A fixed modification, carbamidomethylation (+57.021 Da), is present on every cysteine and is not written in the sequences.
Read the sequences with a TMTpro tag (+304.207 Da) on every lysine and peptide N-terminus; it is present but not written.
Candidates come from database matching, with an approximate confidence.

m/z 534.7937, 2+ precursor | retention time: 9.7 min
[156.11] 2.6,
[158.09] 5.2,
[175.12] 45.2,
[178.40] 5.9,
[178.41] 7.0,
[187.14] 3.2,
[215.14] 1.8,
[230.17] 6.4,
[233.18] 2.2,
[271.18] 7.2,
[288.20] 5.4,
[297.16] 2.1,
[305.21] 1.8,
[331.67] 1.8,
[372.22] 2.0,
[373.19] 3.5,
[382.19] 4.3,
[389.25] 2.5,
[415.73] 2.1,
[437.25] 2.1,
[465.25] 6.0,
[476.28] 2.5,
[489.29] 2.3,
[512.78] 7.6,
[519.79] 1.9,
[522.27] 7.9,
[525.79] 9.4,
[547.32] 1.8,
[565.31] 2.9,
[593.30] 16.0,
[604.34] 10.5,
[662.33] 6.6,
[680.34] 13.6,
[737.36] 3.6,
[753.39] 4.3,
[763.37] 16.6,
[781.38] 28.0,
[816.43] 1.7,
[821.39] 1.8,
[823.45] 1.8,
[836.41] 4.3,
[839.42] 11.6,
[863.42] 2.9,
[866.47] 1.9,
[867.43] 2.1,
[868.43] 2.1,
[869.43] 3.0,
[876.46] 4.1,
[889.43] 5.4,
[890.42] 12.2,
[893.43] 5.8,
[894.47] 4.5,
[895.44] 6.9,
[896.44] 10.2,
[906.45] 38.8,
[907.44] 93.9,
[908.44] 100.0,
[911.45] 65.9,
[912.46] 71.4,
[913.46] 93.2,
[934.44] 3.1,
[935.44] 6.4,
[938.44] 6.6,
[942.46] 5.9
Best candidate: CGASTIR - secure
Modifications: only the fixed ones | Molecular formula: C37[13C]7H78N12[15N]2O14S | Error: +1.0 ppm | Intensity explained: 25% | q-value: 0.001
Marked peaks: y1 = 175.12; y2 = 288.20; y3 = 389.25; y4 = 476.28; y5 = 547.32; y6 = 604.34; b1 = 465.25; b2 = 522.27; b3 = 593.30; b4 = 680.34; b5 = 781.38; b6 = 894.47; y1-NH3 = 158.09; y2-NH3 = 271.18; y3-NH3 = 372.22; b4-H2O = 662.33; b5-H2O = 763.37; b6-H2O = 876.46; a1 = 437.25; a3 = 565.31; a5 = 753.39; a6 = 866.47; precursor-H2O^2 = 525.79; intact tag = 305.21

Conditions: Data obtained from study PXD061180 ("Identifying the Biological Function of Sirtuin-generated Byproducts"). The sample was sourced from Homo sapiens. The sample: strain: HCT116; material: cell lysate; extract: soluble fraction after 48-58 °C heat gradient; multiplexed treatments: water control, O-acetyl-ADP-ribose, ADP-ribose, nicotinamide, NAD, AMP (1 mM each). Digest: trypsin. Spectra were recorded on Orbitrap Fusion Lumos using HCD fragmentation.